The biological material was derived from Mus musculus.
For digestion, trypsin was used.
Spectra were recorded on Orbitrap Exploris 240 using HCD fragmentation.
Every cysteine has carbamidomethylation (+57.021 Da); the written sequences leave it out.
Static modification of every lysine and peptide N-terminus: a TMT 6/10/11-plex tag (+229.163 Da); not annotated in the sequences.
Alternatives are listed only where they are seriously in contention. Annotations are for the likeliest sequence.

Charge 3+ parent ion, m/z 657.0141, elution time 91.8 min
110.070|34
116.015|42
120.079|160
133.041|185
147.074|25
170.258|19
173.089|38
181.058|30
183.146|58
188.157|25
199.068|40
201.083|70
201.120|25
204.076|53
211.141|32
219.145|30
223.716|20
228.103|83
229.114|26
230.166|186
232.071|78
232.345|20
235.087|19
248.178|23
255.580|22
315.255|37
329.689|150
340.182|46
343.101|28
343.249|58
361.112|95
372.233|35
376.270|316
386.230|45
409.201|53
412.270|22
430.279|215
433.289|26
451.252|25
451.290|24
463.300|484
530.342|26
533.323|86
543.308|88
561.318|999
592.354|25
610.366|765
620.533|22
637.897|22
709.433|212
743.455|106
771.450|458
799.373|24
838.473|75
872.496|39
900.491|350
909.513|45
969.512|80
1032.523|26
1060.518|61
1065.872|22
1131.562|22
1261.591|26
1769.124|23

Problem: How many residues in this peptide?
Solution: Residue count: 13.

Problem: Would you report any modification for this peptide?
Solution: No, nothing to report.

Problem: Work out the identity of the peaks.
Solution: 376.270 (y(1) +K), 463.300 (y(2) +S), 610.366 (y(3) +F), 709.433 (y(4) +V), 838.473 (y(5) +E), 909.513 (y(6) +A), 343.249 (b(1) +L), 430.279 (b(2) +S), 561.318 (b(3) +M), 771.450 (b(5) +PI), 900.491 (b(6) +E), 1060.518 (b(7) +C), 1131.562 (b(8) +A), 592.354 (y(3)-H2O), 412.270 (b(2)-H2O), 543.308 (b(3)-H2O), 315.255 (a(1)), 533.323 (a(3)), 743.455 (a(5)), 872.496 (a(6)), 1032.523 (a(7)), 173.089 (internal-AE-CO), 183.146 (internal-PI-CO), 201.083 (internal-AE), 201.120 (internal-EV-CO), 204.076 (internal-CA-CO), 211.141 (internal-PI), 229.114 (internal-EV), 232.071 (internal-CA), 340.182 (internal-PIE), 343.101 (internal-ECA-H2O), 361.112 (internal-ECA), 120.079 (imm. F), 133.041 (imm. C(cam)), 230.166 (tag ion)

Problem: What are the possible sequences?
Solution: LSMPIECAEVFSK 0.99

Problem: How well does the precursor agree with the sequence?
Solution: Theoretical m/z 657.0228; mass error -13.3 ppm.

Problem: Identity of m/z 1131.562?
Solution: The m/z 1131.562 peak is b(8), meaning the first 8 residues (LSMPIECA), charge 1+.